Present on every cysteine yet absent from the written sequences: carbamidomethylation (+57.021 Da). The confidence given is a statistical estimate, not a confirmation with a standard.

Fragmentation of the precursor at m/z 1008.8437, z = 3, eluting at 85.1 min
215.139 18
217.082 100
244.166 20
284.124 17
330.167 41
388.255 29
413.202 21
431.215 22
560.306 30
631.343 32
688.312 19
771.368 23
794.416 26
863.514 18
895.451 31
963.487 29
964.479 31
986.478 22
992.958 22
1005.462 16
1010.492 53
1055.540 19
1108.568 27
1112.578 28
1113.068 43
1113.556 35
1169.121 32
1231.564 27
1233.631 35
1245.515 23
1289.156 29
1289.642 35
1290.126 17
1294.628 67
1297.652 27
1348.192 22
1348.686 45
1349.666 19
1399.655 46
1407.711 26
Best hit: SELTQQ(+0.98)LNALFQDKLGEVNTYAGDLQK [highly likely]
Formula: C132H210N34O47; Precursor error: +0.2 ppm; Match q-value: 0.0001; Protein: Apolipoprotein A-IV (APOA4, P06727); Position in protein: 52-78; Residues whose order the peaks leave open: S1-E2, F11-K14, G16-E17, V18-N19, G23-D24, L25-K27
Ions assigned:
388.255 y3
560.306 y5
631.343 y6
794.416 y7
895.451 y8
1108.568 y10
1294.628 y12
1407.711 y13
963.487 y17(2+)
1055.540 y19(2+)
1112.578 y20(2+)
1169.121 y21(2+)
1233.631 y22(2+)
1297.652 y23(2+)
1348.192 y24(2+)
217.082 b2
330.167 b3
431.215 b4
688.312 b6
986.478 b9
1289.156 y23-17(2+)
413.202 b4-18
215.139 internal LT
1348.686 y24(2+) 13C

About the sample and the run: Taxonomy: Homo sapiens. Sample conditions: material: depleted plasma; treatment: adalimumab; clinical group: axial spondyloarthritis, non-responder. Proteins were cut into peptides with trypsin. The spectra were recorded on Q Exactive HF.